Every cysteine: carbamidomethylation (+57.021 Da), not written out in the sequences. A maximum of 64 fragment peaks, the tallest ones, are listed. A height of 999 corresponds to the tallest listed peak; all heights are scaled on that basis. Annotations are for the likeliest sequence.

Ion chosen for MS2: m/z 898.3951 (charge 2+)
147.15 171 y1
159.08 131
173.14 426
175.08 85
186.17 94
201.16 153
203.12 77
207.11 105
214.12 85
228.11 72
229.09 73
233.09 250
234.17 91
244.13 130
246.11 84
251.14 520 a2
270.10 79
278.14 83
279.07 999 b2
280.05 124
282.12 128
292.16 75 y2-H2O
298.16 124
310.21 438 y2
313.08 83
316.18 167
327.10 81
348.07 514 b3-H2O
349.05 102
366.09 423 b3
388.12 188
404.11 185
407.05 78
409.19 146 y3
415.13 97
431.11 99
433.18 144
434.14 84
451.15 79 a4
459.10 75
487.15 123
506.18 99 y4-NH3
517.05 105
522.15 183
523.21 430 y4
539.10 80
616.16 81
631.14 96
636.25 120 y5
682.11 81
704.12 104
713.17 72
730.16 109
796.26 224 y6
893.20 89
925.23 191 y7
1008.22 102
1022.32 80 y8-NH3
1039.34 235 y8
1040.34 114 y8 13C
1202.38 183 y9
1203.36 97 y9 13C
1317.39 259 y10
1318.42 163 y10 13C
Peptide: YDSIDYNECINVYK (confident)
Calculated mass: 1794.7771 Da
Intensity explained: 53%
Bond coverage: 12 of 13
Observed mass: 1794.776 Da
Order not fixed by the main ion series: Y1-D2

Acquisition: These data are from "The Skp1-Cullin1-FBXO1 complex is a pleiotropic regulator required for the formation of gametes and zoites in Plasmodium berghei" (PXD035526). Organism: Plasmodium berghei anka. Sample conditions: strain: ANKA; extract: anti-HA co-immunoprecipitation. MS2 resolution: low (0.5 m/z tolerance).